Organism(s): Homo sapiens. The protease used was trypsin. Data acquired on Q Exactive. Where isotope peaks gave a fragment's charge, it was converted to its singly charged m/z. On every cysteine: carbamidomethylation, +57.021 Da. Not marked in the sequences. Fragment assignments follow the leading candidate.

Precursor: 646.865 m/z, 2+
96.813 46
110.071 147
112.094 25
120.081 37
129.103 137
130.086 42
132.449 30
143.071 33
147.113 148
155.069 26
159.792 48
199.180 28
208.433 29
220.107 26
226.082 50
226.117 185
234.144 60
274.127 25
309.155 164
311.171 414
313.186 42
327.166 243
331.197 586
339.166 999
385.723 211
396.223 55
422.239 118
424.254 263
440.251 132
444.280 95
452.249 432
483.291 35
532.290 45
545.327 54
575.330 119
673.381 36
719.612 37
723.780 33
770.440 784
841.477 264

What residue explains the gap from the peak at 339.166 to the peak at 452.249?
They sit 113.083 apart, and that matches leucine or isoleucine (L/I) (residue mass 113.084).

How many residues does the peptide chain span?
12 residues.

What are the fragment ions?
129.10 -> y1-18 | 130.09 -> y1-17 | 147.11 -> y1 | 226.08 -> b2 | 226.12 -> internal PQ | 234.14 -> y2 | 309.16 -> internal PQT-18 | 311.17 -> a3 | 313.19 -> y3-18 | 327.17 -> internal PQT | 331.20 -> y3 | 339.17 -> b3 | 385.72 -> y7^2 | 424.25 -> a4 | 440.25 -> internal PQTL | 444.28 -> y4 | 452.25 -> b4 | 545.33 -> y5 | 673.38 -> y6 | 770.44 -> y7 | 841.48 -> y8

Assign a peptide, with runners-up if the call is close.
[Gln->pyro-Glu]-QNLLAPQTLPSK
Chance of being right: 0.99
Competing matches: n/a

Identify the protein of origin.
Isoform 2 of Osteopontin (SPP1, P10451-5), residues 52 to 63.